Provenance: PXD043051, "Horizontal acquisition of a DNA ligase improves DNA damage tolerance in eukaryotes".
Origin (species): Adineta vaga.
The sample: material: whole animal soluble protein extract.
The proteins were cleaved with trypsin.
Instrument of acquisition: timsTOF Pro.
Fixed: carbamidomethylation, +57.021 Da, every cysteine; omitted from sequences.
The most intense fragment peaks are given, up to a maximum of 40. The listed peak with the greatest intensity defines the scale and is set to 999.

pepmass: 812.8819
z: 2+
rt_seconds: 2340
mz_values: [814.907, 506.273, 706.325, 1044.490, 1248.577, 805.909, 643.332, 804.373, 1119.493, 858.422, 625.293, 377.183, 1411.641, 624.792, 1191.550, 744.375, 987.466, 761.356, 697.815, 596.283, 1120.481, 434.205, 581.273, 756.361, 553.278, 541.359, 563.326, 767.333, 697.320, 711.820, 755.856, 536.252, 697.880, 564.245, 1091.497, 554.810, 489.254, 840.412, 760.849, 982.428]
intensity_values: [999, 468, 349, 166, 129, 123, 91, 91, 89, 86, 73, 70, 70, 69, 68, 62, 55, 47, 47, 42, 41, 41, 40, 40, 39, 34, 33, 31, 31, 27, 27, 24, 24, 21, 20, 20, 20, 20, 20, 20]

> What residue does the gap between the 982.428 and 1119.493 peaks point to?
Observed difference: 137.065. Matching residue: histidine (H). Residue mass: 137.059.

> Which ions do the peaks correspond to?
b3 = 377.183, b4 = 434.205, y4 = 506.273, a5 = 553.278, b5-NH3 = 564.245, b5 = 581.273, y10^2 = 596.283, y11^2 = 624.792, y11^2 isotope = 625.293, y5 = 643.332, y12-H2O^2 = 697.320, y12-NH3^2 = 697.815, y12^2 = 706.325, y6 = 744.375, y13^2 = 755.856, y13^2 isotope = 756.361, b7 = 767.333, p-NH3^2 = 804.373, y7-H2O = 840.412, y7 = 858.422, b9 = 982.428, y8 = 987.466, y9 = 1044.490, a10 = 1091.497, b10 = 1119.493, y10 = 1191.550, y11 = 1248.577, y12 = 1411.641

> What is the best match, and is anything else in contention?
  NVYGFGENTHPSFR [0.99]

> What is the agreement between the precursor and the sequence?
Calculated m/z 812.8788 implies an error of +3.8 ppm.

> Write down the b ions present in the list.
b3, b4, b5, b7, b9 and b10.

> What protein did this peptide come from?
Maltase (D4NWE4), residues 1152 to 1165; the same sequence is also encoded elsewhere (other genes: 4).